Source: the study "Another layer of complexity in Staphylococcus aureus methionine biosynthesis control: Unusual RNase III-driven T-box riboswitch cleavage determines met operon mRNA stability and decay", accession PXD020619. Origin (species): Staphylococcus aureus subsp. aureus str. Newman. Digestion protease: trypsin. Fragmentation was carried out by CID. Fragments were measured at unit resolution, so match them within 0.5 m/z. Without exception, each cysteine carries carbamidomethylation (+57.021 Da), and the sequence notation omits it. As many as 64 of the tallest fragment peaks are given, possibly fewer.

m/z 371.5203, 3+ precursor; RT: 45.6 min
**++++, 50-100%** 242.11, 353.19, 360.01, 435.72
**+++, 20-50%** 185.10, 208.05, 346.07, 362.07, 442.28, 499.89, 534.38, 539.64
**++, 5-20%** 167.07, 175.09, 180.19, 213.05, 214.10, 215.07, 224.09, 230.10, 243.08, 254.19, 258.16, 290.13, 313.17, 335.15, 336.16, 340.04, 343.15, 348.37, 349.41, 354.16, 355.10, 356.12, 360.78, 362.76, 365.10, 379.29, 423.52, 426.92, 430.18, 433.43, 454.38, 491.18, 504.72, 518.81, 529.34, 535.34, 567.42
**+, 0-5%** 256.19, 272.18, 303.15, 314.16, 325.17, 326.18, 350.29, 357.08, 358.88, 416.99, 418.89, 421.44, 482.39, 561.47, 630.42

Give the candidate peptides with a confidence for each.
NDYTHIDVK(+8.01)
Conf.: fairly confident, 95%
Next best: none

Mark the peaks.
{"y3^2+": 185.10, "b2-17": 213.05, "b2": 230.10, "y4^2+": 242.11, "y2": 254.19, "a3": 365.10, "b7^2+": 430.18, "y7^2+": 442.28, "y4": 482.39, "y8^2+": 499.89}

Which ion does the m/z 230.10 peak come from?
The peak at m/z 230.10 is assigned to b2, which represents the first 2 residues (ND), charge 1+.

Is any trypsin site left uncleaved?
Zero missed sites.

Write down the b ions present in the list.
b2 and b7.